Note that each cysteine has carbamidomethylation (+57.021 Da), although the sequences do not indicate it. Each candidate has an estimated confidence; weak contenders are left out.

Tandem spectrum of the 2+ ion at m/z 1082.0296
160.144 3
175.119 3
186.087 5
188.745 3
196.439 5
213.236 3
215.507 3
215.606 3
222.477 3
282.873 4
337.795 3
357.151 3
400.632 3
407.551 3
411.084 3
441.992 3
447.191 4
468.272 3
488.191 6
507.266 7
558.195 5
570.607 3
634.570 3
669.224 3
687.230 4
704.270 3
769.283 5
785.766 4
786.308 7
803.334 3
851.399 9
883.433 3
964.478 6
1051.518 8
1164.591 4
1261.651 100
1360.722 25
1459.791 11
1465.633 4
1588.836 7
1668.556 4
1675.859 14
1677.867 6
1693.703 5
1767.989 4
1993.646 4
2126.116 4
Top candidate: NAGNMSEVVPLSLSGAEQGFR
Match confidence: almost certain
Could also be: none found
Mods: none | Calculated monoisotopic mass: 2162.0426 Da | Share of listed intensity explained: 71% | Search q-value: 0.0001 | Source protein: Heterogeneous nuclear ribonucleoprotein L (HNRNPL, A0A671URG9) | Protein's organism: Sparus aurata | Precursor neutral mass: 2162.045 Da | Residues the ladder does not order: N1-A2, G3-N4, S14-E17, Q18-F20
Matched peaks:
1261.65  y12
1360.72  y13
1675.86  y16
1459.79  y14
851.40  y8
1051.52  y10
507.27  y4
1588.84  y15
786.31  b8-NH3
488.19  b5
964.48  y9
186.09  b2
558.20  b6-NH3
1164.59  y11
447.19  MSEV internal
687.23  b7-NH3
357.15  b4
803.33  b8
704.27  b7
175.12  y1

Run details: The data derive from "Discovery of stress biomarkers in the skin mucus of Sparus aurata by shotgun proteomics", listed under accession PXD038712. The sample was prepared from Sparus aurata. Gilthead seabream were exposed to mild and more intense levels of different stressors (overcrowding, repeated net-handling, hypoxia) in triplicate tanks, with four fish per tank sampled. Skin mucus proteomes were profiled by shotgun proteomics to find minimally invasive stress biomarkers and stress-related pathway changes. Recorded for this sample: material: skin mucus; treatment: hypoxia. Protease: trypsin. Spectrometer: Q Exactive.